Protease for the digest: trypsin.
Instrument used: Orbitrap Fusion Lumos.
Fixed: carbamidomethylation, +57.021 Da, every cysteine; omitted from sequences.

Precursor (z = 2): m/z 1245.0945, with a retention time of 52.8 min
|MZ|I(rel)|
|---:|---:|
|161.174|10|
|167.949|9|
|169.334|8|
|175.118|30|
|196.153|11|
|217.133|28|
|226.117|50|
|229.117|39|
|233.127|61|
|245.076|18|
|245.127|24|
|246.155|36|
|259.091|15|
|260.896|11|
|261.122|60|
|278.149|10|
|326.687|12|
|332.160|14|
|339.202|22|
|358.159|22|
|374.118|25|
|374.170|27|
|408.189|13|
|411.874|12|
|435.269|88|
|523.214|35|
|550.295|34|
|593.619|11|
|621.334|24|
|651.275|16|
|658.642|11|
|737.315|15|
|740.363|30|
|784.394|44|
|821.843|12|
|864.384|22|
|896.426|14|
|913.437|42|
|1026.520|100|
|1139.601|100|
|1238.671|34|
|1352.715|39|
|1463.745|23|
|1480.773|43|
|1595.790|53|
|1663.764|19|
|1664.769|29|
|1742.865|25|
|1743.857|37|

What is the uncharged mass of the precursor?
That works out to 2488.174 Da: (m/z − 1.00728) × 2.

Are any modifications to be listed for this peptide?
No, nothing to report.

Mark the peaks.
175.118 -> y1 +R | 435.269 -> y3 +LF | 550.295 -> y4 +D | 621.334 -> y5 +A | 784.394 -> y6 +Y | 913.437 -> y7 +E | 1026.520 -> y8 +L | 1139.601 -> y9 +I | 1238.671 -> y10 +V | 1352.715 -> y11 +N | 1480.773 -> y12 +Q | 1595.790 -> y13 +D | 1742.865 -> y14 +F | 229.117 -> b2 +ID | 358.159 -> b3 +E | 1463.745 -> y12-NH3 | 233.127 -> internal PY-CO | 245.076 -> internal DE | 259.091 -> internal EE | 261.122 -> internal PY | 374.118 -> internal DEE | 408.189 -> internal PYF | 523.214 -> internal PYFD | 651.275 -> internal PYFDQ | 1743.857 -> y14 iso1

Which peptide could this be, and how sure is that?
IDEEPYFDQNVILEYADLFR, probability 99%

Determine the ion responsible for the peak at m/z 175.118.
m/z 175.118 corresponds to y1, i.e. the last residue (R), charge 1+.

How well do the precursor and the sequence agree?
By calculation the m/z is 1245.0972, which means an error of -2.2 ppm.